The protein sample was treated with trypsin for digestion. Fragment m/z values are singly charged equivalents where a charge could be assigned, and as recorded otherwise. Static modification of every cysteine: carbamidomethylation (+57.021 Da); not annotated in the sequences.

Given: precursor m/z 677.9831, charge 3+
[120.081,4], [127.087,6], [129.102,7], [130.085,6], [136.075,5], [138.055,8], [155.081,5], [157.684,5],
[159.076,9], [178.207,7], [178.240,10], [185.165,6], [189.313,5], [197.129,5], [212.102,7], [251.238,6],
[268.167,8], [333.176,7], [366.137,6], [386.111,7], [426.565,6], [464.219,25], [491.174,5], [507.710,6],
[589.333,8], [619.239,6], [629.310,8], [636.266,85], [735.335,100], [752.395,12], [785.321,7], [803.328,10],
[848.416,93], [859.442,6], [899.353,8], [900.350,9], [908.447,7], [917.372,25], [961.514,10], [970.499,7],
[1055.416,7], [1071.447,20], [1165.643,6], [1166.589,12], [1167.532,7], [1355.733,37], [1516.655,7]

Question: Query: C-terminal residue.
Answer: Residue: lysine (K).

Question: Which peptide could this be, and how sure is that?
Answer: NPETMETNPGLIVGDMGEK 0.99

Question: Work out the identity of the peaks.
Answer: 127.087 -> int(PG-CO); 129.102 -> y1-H2O; 130.085 -> y1-NH3; 155.081 -> int(PG); 212.102 -> b2; 268.167 -> int(PGL); 333.176 -> y3; 464.219 -> y4; 619.239 -> y6-NH3; 636.266 -> y6; 735.335 -> y7; 785.321 -> b7-H2O; 803.328 -> b7; 848.416 -> y8; 899.353 -> b8-H2O; 900.350 -> b8-NH3; 917.372 -> b8; 961.514 -> y9; 1071.447 -> b10

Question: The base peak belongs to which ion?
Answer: m/z 735.335 is due to y7, that is, the last 7 residues (VGDMGEK), charge 1+.